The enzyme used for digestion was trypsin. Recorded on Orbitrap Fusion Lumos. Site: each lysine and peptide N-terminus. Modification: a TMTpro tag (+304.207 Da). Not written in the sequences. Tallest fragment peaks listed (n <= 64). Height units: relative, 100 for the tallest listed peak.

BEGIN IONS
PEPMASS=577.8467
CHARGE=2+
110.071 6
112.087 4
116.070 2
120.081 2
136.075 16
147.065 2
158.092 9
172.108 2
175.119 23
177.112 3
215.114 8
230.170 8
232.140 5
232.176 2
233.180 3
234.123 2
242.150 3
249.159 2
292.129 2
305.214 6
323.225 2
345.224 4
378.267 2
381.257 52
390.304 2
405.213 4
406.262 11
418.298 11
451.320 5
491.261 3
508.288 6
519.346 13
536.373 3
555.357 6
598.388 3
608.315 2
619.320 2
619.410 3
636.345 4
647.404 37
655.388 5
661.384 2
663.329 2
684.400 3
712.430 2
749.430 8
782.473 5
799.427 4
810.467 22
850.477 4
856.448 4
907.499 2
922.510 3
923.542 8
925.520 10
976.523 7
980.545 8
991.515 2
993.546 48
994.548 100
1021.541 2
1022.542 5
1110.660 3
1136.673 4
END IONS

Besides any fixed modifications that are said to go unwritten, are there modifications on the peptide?
Modifications to report: none.

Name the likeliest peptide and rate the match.
TLQYLGR
Chance of being right: 99%

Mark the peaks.
imm. R-NH3 at 112.09, imm. Y at 136.08, y1-NH3 at 158.09, y1 at 175.12, y2-NH3 at 215.11, y2 at 232.14, tag ion at 305.21, y3 at 345.22, a1 at 378.27, int(LQY) at 405.21, b1 at 406.26, y4-NH3 at 491.26, y4 at 508.29, b2 at 519.35, y5-NH3 at 619.32, a3 at 619.41, y5 at 636.35, b3 at 647.40, y6 at 749.43, a4 at 782.47, b4 at 810.47

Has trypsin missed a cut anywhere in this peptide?
None were missed.